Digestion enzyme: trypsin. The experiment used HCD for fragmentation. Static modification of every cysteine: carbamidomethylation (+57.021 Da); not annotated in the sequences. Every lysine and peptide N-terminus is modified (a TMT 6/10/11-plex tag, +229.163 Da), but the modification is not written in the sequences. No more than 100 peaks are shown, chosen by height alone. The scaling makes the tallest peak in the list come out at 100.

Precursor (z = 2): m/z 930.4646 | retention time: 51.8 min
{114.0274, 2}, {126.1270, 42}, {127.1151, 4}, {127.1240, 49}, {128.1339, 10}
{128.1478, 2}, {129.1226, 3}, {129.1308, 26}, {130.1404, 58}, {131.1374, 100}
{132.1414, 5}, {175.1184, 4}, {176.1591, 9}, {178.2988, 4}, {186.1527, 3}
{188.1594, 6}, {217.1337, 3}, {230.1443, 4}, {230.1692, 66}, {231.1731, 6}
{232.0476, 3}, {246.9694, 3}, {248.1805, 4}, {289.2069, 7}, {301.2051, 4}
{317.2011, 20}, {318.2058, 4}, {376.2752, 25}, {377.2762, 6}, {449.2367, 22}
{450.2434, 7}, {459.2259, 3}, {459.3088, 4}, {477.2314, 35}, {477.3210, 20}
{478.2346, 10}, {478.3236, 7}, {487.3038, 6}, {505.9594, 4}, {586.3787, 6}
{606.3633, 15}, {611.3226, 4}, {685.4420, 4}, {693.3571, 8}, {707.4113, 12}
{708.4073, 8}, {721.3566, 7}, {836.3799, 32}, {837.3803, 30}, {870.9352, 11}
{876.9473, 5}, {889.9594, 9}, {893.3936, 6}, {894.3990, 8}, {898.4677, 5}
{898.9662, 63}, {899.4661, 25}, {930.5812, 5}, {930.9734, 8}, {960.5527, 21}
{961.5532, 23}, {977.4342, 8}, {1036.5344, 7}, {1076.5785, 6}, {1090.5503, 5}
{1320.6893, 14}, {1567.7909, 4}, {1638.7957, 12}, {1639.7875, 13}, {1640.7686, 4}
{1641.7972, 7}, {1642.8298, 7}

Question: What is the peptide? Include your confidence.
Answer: SCPFDGM[+15.9949]ITETK - 99%

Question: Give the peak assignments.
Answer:
126.1270,tag reporter
127.1240,tag reporter
128.1339,tag reporter
129.1308,tag reporter
130.1404,tag reporter
131.1374,tag reporter
132.1414,tag reporter M+1
230.1692,intact tag
231.1731,intact tag M+1
289.2069,a1+
317.2011,b1+
318.2058,b1+ M+1
376.2752,y1+
377.2762,y1+ M+1
449.2367,a2+
450.2434,a2+ M+1
459.2259,b2-H2O+
459.3088,y2-H2O+
477.2314,b2+
477.3210,y2+
478.2346,b2+ M+1
478.3236,y2+ M+1
606.3633,y3+
693.3571,a4+
707.4113,y4+
721.3566,b4+
836.3799,b5+
837.3803,b5+ M+1
893.3936,b6+
898.4677,p-CH4SO++
960.5527,y7-CH4SO+
961.5532,y7-CH4SO+ M+1

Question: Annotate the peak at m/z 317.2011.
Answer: mz=317.2011; ion=b1+; description=the first residue (S), charge 1+